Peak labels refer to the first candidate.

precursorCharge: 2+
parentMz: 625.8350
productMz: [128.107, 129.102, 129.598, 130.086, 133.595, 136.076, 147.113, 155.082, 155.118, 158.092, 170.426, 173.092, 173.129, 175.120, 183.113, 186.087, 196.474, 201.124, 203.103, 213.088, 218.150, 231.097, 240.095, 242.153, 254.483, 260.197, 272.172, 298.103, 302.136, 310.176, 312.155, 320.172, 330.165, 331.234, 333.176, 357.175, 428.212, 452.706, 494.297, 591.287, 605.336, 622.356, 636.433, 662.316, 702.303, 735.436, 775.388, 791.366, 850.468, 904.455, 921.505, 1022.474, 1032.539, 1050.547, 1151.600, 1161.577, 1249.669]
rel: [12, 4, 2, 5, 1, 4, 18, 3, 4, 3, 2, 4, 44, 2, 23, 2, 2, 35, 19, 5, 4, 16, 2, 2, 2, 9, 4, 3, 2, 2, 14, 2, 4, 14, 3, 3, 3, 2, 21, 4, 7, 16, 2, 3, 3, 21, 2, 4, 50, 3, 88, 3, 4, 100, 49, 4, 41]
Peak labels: y1-H2O = 129.102; y1-NH3 = 130.086; imm(Y) = 136.076; y1 = 147.113; a2 = 173.129; b2-H2O = 183.113; b2 = 201.124; int(TE-CO) = 203.103; int(TE-H2O) = 213.088; int(TE) = 231.097; y2 = 260.197; int(TEA) = 302.136; b3-H2O = 312.155; b3 = 330.165; y3 = 331.234; int(DLQ) = 357.175; int(ADLQ) = 428.212; y4 = 494.297; y5 = 622.356; y6 = 735.436; y7 = 850.468; y8 = 921.505; y9-H2O = 1032.539; y9 = 1050.547; y10 = 1151.600
Possible peptides:
  VTEADLQYAIK	high
Mods: none | Molecular formula: C56H91N13O19 | Calculated mass: 1249.6554 Da | Matched intensity: 80% | Bond coverage: 10 of 10 | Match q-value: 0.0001 | Source protein: Protein PTCD3 homolog, mitochondrial-like (LOC113508484, A0A7E5X4M0) | Protein positions: 147-157 | Organism: Trichoplusia ni | Stretches of unproven order: none

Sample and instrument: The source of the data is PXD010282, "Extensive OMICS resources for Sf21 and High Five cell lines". Species in the dataset: Spodoptera frugiperda and Trichoplusia ni. Experimental condition: strain: High Five; material: cells; extract: tryptic peptides, high pH reversed-phase prefractionated; method: MaxQuant Andromeda peak list, HCD FTMS. The protease used was trypsin. Multiply charged fragments may be listed at their singly charged m/z, since the data were charge-deconvoluted.